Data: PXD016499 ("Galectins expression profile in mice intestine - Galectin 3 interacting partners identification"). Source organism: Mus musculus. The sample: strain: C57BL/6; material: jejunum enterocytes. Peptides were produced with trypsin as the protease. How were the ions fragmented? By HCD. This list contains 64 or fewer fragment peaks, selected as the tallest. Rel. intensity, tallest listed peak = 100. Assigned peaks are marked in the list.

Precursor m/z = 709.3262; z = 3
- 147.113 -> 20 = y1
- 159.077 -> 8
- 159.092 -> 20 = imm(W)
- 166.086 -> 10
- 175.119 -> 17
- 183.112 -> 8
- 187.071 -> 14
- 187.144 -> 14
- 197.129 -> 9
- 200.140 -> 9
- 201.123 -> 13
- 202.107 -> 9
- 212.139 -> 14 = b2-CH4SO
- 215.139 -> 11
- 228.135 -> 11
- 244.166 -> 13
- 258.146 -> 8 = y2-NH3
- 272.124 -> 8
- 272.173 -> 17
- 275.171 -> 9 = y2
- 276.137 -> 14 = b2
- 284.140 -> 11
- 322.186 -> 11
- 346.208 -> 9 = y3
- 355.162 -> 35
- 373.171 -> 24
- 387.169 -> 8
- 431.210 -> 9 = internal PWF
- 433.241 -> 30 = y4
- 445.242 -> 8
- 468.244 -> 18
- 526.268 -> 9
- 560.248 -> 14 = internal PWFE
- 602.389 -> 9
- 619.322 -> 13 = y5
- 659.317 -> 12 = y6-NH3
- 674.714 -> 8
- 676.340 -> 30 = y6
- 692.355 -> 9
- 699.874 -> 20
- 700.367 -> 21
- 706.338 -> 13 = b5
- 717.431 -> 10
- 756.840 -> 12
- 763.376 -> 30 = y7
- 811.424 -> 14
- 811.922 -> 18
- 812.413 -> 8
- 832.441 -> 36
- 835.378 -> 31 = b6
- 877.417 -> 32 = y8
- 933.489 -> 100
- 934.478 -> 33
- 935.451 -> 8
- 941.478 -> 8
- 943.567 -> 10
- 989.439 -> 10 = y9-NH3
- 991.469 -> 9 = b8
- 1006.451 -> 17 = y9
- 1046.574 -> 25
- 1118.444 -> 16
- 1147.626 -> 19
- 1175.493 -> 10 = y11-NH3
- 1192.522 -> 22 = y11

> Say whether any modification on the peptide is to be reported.
The answer is yes: oxidation on M1.

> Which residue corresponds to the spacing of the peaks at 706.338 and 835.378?
Observed difference: 129.040. Matching residue: glutamate (E). Residue mass: 129.043.

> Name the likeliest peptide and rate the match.
1. M[Oxidation]KPWFEVGEENSGWSAQK | confident, 99%

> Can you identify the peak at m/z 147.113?
The ion at m/z 147.113 is y1, corresponding to the last residue (K), charge 1+.

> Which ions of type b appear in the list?
b2, b5, b6 and b8.

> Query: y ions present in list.
y1, y2, y3, y4, y5, y6, y7, y8, y9 and y11.

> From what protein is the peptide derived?
General vesicular transport factor p115 (Uso1, Q9Z1Z0), residues 259 to 276.